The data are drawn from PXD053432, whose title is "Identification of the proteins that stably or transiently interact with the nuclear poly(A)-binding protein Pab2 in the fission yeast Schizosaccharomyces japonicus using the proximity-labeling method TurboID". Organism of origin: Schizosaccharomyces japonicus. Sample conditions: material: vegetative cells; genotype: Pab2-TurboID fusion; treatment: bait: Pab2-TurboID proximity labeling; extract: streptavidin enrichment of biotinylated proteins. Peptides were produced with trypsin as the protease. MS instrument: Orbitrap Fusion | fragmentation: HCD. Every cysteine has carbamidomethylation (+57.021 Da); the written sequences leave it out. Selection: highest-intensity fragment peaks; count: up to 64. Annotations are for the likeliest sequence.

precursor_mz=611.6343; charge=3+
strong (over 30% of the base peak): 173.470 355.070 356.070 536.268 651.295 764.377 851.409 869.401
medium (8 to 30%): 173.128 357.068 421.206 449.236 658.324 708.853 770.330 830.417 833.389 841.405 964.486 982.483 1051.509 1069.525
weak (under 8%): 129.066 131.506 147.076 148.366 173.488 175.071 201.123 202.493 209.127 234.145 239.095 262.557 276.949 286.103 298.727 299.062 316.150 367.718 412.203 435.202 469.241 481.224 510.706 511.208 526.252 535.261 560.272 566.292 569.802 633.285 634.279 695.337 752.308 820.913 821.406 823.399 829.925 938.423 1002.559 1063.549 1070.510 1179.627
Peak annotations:
234.145 y2+ +SK
449.236 y4+ +SQ
536.268 y5+ +S
651.295 y6+ +D
764.377 y7+ +L
851.409 y8+ +S
964.486 y9+ +I
658.324 y12++ +HDV
708.853 y13++ +T
175.071 b2+ +SS
770.330 b7+
869.401 b8+ +V
435.202 b8++
982.483 b9+ +I
1069.525 b10+ +S
535.261 b10++
633.285 y6-H2O+
820.913 y15-H2O++
821.406 y15-NH3++
286.103 b3-H2O+
1051.509 b10-H2O+
526.252 b10-H2O++
147.076 a2+
841.405 a8+
173.128 int IS-CO
201.123 int IS
316.150 int SLD
Peptide matches:
* SSELTHDVISLDSSQSK [0.99]
Modified residues: none; Molecular formula: C75H125N21O32; Intensity explained: 66%; Bonds covered: 11 of 16; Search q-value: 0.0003; Protein match: M-phase phosphoprotein 6 family protein (mpp6, B6JXW9); Order not fixed by the main ion series: E3-L4, H6-D7, S14-Q15, S16-K17